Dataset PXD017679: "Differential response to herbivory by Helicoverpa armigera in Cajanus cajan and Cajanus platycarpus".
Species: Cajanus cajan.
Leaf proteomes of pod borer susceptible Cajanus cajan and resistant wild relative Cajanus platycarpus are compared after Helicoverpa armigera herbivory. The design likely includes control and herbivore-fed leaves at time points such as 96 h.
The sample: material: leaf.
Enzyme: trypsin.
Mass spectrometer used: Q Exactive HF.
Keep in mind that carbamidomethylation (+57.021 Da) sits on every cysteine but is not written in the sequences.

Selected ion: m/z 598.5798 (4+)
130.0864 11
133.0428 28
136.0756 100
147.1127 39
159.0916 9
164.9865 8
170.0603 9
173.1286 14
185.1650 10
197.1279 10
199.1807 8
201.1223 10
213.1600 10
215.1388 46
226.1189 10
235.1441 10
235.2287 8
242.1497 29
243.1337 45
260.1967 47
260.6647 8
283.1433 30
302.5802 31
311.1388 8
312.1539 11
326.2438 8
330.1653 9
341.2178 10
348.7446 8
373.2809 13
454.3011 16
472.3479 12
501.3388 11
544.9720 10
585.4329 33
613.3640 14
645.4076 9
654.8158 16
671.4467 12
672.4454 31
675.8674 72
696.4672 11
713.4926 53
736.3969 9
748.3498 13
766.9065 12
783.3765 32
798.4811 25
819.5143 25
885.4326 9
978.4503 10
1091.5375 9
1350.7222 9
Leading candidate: DKLMASHPDLAEEGAIQIVIIK
Match probability: 90%
Modifications: none
Molecular formula: C106H179N27O33S
Source protein: Porphobilinogen deaminase, chloroplastic (KK1_025388, A0A151SCZ0)
Protein's organism: Cajanus cajan
Neutral mass: 2390.290 Da
Matched peaks: y1-NH3 at 130.0864 | y1 at 147.1127 | b2-H2O at 226.1189 | internal GAI at 242.1497 | y2 at 260.1967 | internal IVI at 326.2438 | internal QIV at 341.2178 | y3 at 373.2809 | internal IQIV at 454.3011 | y4 at 472.3479 | y5 at 585.4329 | b12++ at 654.8158 | y6-NH3 at 696.4672 | y6 at 713.4926 | b7 at 783.3765